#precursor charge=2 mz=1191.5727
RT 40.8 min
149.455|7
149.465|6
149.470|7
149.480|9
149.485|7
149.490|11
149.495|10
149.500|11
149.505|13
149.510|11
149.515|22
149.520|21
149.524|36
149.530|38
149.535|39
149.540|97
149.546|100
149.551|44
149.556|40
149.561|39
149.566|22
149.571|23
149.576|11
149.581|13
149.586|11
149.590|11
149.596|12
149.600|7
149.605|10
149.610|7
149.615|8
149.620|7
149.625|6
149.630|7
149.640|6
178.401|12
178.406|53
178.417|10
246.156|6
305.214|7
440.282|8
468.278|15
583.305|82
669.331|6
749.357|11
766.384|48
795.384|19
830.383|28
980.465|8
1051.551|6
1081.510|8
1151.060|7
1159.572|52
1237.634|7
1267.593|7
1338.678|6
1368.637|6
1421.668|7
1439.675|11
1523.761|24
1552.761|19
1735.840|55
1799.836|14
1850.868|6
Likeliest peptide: [TMTpro]-YDPDANTWTALPPM[Oxidation]NEAR (confidence 0.99)
PTMs: a TMTpro tag on the N-terminus and oxidation on M14 | Molecular formula: C98[13C]7H157N25[15N]2O34S | Theoretical neutral mass: 2381.1283 Da | Error: +1.1 ppm | Share of listed intensity explained: 36% | Bond coverage: 10 of 17 | From protein: Gigaxonin (GAN, Q9H2C0) | Residues: 347-364 | Taxon: Homo sapiens
Matched peaks: 246.156 y2, 305.214 intact tag, 440.282 a1, 468.278 b1, 583.305 b2, 669.331 y6-CH4SO, 766.384 y7-CH4SO, 795.384 b4, 830.383 y7, 980.465 b6, 1051.551 y10-CH4SO, 1081.510 b7, 1159.572 precursor-CH4SO^2, 1237.634 y11-CH4SO, 1267.593 b8, 1338.678 y12-CH4SO, 1368.637 b9, 1421.668 b10-H2O, 1439.675 b10, 1523.761 y14-CH4SO, 1552.761 b11, 1735.840 y16-CH4SO, 1799.836 y16, 1850.868 y17-CH4SO

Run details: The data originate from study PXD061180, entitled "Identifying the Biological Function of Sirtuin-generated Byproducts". The sample under study is from Homo sapiens. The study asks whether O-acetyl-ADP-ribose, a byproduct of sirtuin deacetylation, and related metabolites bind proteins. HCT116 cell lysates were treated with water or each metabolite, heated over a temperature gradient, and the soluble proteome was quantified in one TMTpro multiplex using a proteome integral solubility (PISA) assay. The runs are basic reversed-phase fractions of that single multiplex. Recorded for this sample: strain: HCT116; material: cell lysate; extract: soluble fraction after 48-58 °C heat gradient; multiplexed treatments: water control, O-acetyl-ADP-ribose, ADP-ribose, nicotinamide, NAD, AMP (1 mM each). The sample was digested using trypsin. Spectra were recorded on Orbitrap Fusion Lumos using HCD fragmentation.